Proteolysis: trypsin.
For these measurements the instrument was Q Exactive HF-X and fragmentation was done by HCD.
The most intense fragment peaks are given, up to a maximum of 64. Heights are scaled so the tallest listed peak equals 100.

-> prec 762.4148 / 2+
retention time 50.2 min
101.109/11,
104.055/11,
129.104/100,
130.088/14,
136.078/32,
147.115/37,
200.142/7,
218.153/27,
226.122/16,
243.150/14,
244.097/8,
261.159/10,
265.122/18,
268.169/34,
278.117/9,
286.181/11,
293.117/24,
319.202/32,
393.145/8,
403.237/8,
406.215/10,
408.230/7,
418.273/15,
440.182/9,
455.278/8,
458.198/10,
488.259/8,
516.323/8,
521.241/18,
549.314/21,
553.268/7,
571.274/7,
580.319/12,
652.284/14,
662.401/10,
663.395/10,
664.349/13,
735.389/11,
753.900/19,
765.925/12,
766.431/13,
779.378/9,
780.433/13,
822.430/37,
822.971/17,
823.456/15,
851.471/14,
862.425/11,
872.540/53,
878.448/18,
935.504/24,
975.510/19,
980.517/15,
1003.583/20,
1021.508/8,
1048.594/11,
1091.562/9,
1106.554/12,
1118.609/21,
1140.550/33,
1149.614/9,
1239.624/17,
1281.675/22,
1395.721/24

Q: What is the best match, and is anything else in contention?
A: KNYDMPIIMVTAK
P(correct): 99%
Not ruled out: none

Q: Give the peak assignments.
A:
101.11	a1
104.06	immonium M
129.10	y1-18
130.09	y1-17
136.08	immonium Y
147.12	y1
200.14	y2-18
218.15	y2
226.12	b2-17
243.15	b2
278.12	NY internal
319.20	y3
393.15	NYD internal
406.22	b3
418.27	y4
455.28	MPII internal
488.26	b8^2+
521.24	b4
549.31	y5
652.28	b5
662.40	y6
753.90	precursor-17^2+
862.43	b7
872.54	y8
975.51	b8
1003.58	y9
1106.55	b9
1118.61	y10
1281.68	y11
1395.72	y12
Probable second peptide in the scan: ATIVC[Carbamidomethyl]EASLSQFAK (2+), giving b3 286.18, y5 580.32, y7 780.43, y8 851.47, y9 980.52, y10 1140.55, y11 1239.62